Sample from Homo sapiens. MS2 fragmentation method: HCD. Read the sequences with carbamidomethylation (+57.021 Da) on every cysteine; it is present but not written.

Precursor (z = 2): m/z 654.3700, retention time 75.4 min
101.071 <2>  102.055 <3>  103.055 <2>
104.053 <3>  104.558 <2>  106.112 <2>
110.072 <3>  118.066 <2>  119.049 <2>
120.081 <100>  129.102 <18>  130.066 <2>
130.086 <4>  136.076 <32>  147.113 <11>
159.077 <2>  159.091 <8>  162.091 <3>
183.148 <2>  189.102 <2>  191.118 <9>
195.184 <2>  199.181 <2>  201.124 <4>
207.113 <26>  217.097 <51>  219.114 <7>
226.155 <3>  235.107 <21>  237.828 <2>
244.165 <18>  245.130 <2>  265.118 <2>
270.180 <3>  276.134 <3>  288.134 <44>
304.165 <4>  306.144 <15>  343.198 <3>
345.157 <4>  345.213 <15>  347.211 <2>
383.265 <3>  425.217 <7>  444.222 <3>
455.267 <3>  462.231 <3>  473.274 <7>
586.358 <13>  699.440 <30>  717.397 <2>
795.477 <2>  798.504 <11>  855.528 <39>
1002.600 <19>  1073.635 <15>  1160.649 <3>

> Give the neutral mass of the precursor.
Neutral mass = 2 × (m/z − 1.00728) = 1306.725 Da.

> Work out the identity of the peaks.
147.11 = y1 +K, 244.17 = y2 +P, 345.21 = y3 +T, 473.27 = y4 +Q, 586.36 = y5 +L, 699.44 = y6 +I, 798.50 = y7 +V, 855.53 = y8 +G, 1002.60 = y9 +F, 1073.64 = y10 +A, 1160.65 = y11 +S, 235.11 = b2 +FS, 306.14 = b3 +A, 129.10 = y1-H2O, 130.09 = y1-NH3, 226.16 = y2-H2O, 455.27 = y4-H2O, 217.10 = b2-H2O, 288.13 = b3-H2O, 207.11 = a2, 159.08 = internal SA, 191.12 = internal AF-CO, 219.11 = internal AF, 270.18 = internal GVI, 276.13 = internal AFG, 304.17 = internal FGV, 343.20 = internal LQT, 383.27 = internal GVIL, 101.07 = imm(Q), 120.08 = imm(F)

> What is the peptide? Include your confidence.
FSAFGVILQTPK
Est. probability: 0.99
Alternative assignments: none

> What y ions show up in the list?
y1, y2, y3, y4, y5, y6, y7, y8, y9, y10 and y11.

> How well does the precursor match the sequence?
m/z (calc) = 654.3715; error = -2.4 ppm.

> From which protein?
Splicing factor 3B subunit 4 (SF3B4, Q15427), residues 120 to 131.

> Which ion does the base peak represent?
The peak at m/z 120.081 is imm(F): the immonium ion of phenylalanine.